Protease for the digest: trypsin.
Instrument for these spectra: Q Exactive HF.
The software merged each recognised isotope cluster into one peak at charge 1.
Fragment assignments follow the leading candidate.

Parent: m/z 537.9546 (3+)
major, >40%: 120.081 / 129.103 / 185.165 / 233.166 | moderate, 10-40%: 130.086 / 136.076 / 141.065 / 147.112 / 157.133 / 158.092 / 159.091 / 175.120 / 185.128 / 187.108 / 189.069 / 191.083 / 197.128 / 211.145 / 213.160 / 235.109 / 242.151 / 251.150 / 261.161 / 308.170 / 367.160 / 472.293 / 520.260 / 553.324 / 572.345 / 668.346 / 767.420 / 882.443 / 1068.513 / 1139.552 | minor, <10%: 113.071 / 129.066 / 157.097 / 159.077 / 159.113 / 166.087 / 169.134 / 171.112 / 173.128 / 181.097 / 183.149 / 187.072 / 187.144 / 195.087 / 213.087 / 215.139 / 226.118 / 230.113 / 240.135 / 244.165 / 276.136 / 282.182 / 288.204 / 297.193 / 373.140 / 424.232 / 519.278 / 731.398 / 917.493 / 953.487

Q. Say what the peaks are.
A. 175.120 (y(1)) | 288.204 (y(2)) | 553.324 (y(5)) | 668.346 (y(6)) | 767.420 (y(7)) | 882.443 (y(8)) | 953.487 (y(9)) | 1068.513 (y(10)) | 1139.552 (y(11)) | 213.160 (b(2)) | 158.092 (y(1)-NH3) | 185.165 (a(2)) | 373.140 (int ADAD) | 120.081 (immonium F)

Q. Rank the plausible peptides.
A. VIFLADADVDGAHIR
Certainty: firm, 99%
Alternative assignments: -

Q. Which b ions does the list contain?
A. b2.

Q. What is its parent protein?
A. DNA topoisomerase (ATP-hydrolyzing) (gyrB2, A0ABY3YWQ7), residues 553 to 567.

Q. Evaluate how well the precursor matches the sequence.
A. Calculated m/z 537.9545 implies an error of +0.2 ppm.